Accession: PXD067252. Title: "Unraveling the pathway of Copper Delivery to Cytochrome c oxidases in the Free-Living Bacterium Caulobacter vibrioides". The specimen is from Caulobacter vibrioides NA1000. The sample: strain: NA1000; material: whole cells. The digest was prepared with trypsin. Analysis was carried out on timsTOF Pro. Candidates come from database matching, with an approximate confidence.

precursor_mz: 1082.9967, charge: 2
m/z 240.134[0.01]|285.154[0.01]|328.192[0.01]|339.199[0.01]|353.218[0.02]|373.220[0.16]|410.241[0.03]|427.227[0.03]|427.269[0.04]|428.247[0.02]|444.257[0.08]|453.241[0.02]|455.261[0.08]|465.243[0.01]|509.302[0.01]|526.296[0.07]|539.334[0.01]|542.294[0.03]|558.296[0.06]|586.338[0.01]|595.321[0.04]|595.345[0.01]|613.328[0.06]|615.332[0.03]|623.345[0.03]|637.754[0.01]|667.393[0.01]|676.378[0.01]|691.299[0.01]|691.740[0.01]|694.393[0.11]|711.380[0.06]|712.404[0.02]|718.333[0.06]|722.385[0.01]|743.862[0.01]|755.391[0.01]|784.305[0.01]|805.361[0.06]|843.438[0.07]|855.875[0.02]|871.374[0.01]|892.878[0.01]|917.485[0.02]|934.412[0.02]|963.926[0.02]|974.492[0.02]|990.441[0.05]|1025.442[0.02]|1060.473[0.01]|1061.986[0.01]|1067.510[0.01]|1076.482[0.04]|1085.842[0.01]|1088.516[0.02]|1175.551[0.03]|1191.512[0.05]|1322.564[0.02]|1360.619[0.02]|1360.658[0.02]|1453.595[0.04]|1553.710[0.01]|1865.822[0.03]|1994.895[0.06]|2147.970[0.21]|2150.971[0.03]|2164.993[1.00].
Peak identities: 373.220 y3; 444.257 y4; 558.296 y5; 718.333 y6; 805.361 y7; 990.441 y9; 1191.512 y11; 1322.564 y12; 1453.595 y13; 855.875 y16++; 1994.895 y20; 285.154 b4; 455.261 b6; 526.296 b7; 613.328 b8; 712.404 b9; 843.438 b10; 974.492 b11; 1088.516 b12; 1175.551 b13; 1360.619 b15; 427.227 y4-NH3; 595.321 b8-H2O; 694.393 b9-H2O; 427.269 a6; 2164.993 parent
Putative peptide: AVGGGIASVMMNSGQSC[Carbamidomethyl]NAPTR, 0.95; else AVAGGVASVMMNSGQSC[Carbamidomethyl]NAPTR, 0.05
Different peptides fit this precursor.
Modified residues: carbamidomethylation on C17; Theoretical neutral mass: 2163.9823 Da; Error: -1.6 ppm; Share of listed intensity explained: 71%; Backbone bonds with an ion: 15 of 21; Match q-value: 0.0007; Protein's organism: Caulobacter vibrioides